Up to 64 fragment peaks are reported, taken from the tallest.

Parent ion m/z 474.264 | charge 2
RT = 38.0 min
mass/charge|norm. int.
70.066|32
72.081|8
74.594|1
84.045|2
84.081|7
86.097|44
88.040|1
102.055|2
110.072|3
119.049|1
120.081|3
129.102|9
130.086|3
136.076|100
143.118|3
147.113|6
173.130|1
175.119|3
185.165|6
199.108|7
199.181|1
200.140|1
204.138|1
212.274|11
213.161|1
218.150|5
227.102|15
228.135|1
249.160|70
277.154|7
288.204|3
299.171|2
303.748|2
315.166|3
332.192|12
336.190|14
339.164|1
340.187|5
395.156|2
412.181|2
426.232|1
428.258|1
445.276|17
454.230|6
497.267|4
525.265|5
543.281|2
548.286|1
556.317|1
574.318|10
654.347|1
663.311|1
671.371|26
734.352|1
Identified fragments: 70.066 [Imm-P], 84.045 [Imm-E-H2O], 84.081 [Imm-K-NH3], 86.097 [Imm-L/I], 102.055 [Imm-E], 129.102 [y1-H2O], 130.086 [y1-NH3], 136.076 [Imm-Y], 147.113 [y1], 199.108 [internal-PE-CO], 200.140 [y2-H2O], 218.150 [y2], 227.102 [internal-PE], 228.135 [internal-IN], 249.160 [a2], 277.154 [b2], 299.171 [internal-INA], 315.166 [y3-NH3], 332.192 [y3], 336.190 [y6++], 340.187 [internal-LPE], 445.276 [y4], 454.230 [internal-PEIN], 525.265 [internal-PEINA], 574.318 [y5], 654.347 [y6-NH3], 671.371 [y6]
Suggested sequence: YLPEINAK, probability 99%
Intensity explained: 86%
Bonds covered: 6 of 7
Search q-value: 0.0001
Protein's organism: Fructobacillus tropaeoli
Measured neutral mass: 946.513 Da
Order taken from the database: Y1-L2

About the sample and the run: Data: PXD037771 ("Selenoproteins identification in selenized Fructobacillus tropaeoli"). The sample originates from Fructobacillus tropaeoli. Conditions of this sample: strain: CRL 2034; material: cell-free extract; medium: MRSf; time: 24 h growth; extract: size-exclusion chromatography selenium peak fraction, trypsin digest. The protease used was trypsin. Data were collected with HCD fragmentation on Q Exactive HF.